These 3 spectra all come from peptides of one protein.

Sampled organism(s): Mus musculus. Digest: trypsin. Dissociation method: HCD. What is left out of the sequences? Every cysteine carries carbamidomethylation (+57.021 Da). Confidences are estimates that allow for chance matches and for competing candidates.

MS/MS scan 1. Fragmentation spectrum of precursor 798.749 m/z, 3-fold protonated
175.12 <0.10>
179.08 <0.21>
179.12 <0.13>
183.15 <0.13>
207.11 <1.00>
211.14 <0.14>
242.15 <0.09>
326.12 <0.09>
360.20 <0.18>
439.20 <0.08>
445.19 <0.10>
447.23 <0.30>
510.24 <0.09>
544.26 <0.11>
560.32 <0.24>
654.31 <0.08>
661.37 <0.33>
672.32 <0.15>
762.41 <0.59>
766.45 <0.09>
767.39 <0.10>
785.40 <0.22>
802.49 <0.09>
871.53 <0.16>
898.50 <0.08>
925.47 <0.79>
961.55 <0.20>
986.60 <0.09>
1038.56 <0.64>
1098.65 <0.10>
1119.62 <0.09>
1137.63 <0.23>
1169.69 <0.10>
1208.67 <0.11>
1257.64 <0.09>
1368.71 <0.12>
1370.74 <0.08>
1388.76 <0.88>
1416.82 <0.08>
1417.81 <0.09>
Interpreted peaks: {"y1": 175.12, "y3": 360.20, "y4": 447.23, "y5": 560.32, "y6": 661.37, "y7": 762.41, "y8": 925.47, "y9": 1038.56, "y10": 1137.63, "y11": 1208.67, "y12": 1368.71, "b4": 445.19, "b5": 544.26, "b7": 672.32, "b8": 785.40, "b9": 898.50, "y10-18": 1119.62, "b7-18": 654.31, "b8-18": 767.39, "internal IQ": 242.15}
Proposed sequence: LSEDVGALIQCAVLYTTISGQR
Confidence: 0.99
Other candidates: nothing close

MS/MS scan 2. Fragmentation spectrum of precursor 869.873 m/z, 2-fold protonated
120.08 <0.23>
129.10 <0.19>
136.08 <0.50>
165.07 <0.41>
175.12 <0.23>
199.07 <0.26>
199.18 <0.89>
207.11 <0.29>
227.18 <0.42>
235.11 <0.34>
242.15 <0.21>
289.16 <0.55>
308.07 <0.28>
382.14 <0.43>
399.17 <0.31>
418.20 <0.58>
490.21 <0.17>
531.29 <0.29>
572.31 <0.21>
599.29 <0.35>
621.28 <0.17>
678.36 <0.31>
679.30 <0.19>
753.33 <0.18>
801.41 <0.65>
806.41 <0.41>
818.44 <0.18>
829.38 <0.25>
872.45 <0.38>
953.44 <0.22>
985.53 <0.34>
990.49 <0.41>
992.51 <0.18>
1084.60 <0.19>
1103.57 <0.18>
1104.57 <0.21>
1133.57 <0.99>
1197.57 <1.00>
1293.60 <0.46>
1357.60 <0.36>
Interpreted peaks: {"y1": 175.12, "y3": 289.16, "y4": 418.20, "y5": 531.29, "y6": 678.36, "y7": 806.41, "y8": 953.44, "y10": 1197.57, "y10^2": 599.29, "y11": 1357.60, "y11^2": 679.30, "b2": 235.11, "b3": 382.14, "y10-64": 1133.57, "y11-64": 1293.60, "a2": 207.11, "internal M[Oxidation]C": 308.07, "imm(F)": 120.08, "imm(Y)": 136.08}
Proposed sequence: AYM[Oxidation]CPFM[Oxidation]QFIEGGR
Confidence: 0.99
Other candidates: nothing close

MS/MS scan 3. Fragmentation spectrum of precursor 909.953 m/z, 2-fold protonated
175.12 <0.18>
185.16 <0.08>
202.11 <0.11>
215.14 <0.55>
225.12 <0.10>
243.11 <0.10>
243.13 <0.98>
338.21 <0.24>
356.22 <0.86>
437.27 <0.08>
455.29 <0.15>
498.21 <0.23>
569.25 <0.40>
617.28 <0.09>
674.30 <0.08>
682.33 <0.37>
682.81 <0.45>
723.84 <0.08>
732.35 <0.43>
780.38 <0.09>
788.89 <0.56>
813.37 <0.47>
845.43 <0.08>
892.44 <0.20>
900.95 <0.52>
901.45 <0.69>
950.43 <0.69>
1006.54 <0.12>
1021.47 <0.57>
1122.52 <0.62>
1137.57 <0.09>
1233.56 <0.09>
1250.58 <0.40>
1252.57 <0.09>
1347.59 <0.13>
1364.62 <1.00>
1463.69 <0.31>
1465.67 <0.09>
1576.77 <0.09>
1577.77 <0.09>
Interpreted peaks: {"y1": 175.12, "y3": 498.21, "y4": 569.25, "y5": 682.33, "y6": 813.37, "y7": 950.43, "y8": 1021.47, "y9": 1122.52, "y10": 1250.58, "y11": 1364.62, "y11^2": 682.81, "y12": 1463.69, "y12^2": 732.35, "y13": 1576.77, "y13^2": 788.89, "y14^2": 845.43, "b2": 243.13, "b3": 356.22, "b4": 455.29, "b9": 1006.54, "b10": 1137.57, "y10-17": 1233.56, "y10-17^2": 617.28, "y11-17": 1347.59, "y11-17^2": 674.30, "y12-17^2": 723.84, "y13-17^2": 780.38, "b2-18": 225.12, "b4-18": 437.27, "a2": 215.14, "parent-18^2": 900.95, "parent-17^2": 901.45, "internal NQ": 243.11, "y13+i": 1577.77}
Proposed sequence: EILVNQTAHMLACYR
Confidence: 0.99
Other candidates: nothing close

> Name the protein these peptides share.
SEC24 homolog D, COPII coat complex component (Sec24d, Q6NXL1).

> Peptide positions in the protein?
AYMCPFMQFIEGGR (368-381), LSEDVGALIQCAVLYTTISGQR (737-758), EILVNQTAHMLACYR (807-821).

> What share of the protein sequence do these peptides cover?
5%, that is 51 of 1032 residues.